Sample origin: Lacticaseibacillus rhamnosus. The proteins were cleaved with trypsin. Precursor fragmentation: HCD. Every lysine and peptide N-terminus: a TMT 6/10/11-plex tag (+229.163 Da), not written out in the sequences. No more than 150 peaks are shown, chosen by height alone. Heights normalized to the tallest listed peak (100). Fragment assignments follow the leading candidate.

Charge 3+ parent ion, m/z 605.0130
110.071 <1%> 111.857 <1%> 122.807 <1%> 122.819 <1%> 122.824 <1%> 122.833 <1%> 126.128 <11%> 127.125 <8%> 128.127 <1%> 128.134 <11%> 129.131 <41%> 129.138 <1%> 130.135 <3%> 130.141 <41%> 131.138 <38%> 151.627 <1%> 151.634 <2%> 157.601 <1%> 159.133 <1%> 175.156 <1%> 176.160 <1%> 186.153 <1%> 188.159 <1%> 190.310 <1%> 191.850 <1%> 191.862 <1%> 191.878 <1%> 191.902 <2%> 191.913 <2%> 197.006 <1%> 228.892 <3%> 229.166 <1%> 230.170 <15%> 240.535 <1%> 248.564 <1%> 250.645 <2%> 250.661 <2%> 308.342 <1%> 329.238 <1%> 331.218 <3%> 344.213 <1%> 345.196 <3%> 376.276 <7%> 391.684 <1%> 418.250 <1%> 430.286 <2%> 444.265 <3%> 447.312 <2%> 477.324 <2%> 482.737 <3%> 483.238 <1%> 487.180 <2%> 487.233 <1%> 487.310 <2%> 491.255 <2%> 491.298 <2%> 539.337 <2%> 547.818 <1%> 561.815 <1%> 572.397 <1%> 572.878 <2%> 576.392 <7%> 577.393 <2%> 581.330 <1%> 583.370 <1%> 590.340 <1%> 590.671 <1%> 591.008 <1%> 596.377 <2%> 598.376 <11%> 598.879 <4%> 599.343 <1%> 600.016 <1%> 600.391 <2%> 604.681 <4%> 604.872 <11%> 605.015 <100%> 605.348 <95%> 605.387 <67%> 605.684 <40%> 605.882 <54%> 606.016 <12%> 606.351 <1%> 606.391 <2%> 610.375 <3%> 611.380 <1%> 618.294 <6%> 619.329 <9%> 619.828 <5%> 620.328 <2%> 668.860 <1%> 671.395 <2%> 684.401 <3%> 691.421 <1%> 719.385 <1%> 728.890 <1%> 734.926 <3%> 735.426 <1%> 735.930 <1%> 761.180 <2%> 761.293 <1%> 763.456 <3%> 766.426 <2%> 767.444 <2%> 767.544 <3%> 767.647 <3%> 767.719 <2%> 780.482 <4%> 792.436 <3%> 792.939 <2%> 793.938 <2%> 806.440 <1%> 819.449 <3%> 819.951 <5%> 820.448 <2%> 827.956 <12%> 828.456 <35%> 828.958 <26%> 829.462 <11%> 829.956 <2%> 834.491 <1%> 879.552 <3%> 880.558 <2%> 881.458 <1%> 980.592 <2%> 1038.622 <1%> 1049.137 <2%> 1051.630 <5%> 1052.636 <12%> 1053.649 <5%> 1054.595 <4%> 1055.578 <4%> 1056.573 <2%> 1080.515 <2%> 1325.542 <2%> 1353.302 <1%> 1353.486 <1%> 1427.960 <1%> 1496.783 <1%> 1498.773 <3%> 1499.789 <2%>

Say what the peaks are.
[(376.276, "y1 +K"), (477.324, "y2 +T"), (576.392, "y3 +V"), (691.421, "y4 +D"), (598.376, "y6++ +KF"), (684.401, "y8++ +GD"), (734.926, "y9++ +T"), (345.196, "b1 +D"), (618.294, "b4 +TGD"), (561.815, "b6++ +KF"), (619.329, "b7++ +D"), (668.860, "b8++ +V"), (719.385, "b9++ +T"), (418.250, "a2"), (599.343, "precursor-NH3+++"), (605.015, "precursor+++"), (230.170, "intact tag"), (126.128, "reporter"), (127.125, "reporter"), (128.127, "reporter"), (128.134, "reporter"), (129.131, "reporter"), (129.138, "reporter"), (130.135, "reporter"), (130.141, "reporter"), (131.138, "reporter"), (577.393, "y3 iso1"), (598.879, "y6++ iso1"), (605.348, "precursor+++ iso1"), (605.684, "precursor+++ iso2"), (606.016, "precursor+++ iso3"), (619.828, "b7++ iso1"), (620.328, "b7++ iso2"), (735.426, "y9++ iso1"), (735.930, "y9++ iso2")]

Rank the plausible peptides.
- DTGDKFDVTK, probability 0.99
Probably mixed in: TVGIYAK/2 at m/z 605.38, with b2 430.286, y2 447.312, b3 487.310, b4 600.391, y3 610.375, b5 763.456, y5 780.482, b6 834.491, y6 879.552